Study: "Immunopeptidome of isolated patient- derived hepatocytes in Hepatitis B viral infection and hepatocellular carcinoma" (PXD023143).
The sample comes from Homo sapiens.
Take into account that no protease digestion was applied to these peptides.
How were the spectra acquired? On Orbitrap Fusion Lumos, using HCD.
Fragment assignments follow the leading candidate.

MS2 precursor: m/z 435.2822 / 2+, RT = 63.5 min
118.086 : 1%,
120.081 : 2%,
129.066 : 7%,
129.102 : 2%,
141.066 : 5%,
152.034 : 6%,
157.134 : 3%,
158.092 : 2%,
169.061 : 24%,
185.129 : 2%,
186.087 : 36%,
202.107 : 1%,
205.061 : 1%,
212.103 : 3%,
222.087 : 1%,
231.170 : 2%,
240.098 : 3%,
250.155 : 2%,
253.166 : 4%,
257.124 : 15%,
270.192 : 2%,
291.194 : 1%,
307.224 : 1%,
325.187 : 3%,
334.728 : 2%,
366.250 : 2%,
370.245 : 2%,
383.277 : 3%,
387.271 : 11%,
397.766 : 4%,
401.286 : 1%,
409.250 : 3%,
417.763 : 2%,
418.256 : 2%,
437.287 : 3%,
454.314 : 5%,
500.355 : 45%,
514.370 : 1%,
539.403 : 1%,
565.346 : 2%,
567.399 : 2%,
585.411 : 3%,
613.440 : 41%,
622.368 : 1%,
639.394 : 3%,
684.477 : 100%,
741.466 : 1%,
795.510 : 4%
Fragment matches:
y1	118.086
y2	231.170
y3	387.271
y4	500.355
y5	613.440
y5^2+	307.224
y6	684.477
b2	186.087
b3	257.124
b6	639.394
y3-NH3	370.245
y7-NH3	795.510
b2-NH3	169.061
b3-NH3	240.098
b6-NH3	622.368
a2	158.092
internal AI-CO	157.134
internal AI	185.129
internal LR	270.192
internal ILR	383.277
internal AILR	454.314
Top candidate: GQAILRIV (confidence 80%); else GQALLRLV (confidence 15%)
The I/L forms fit the peaks equally well.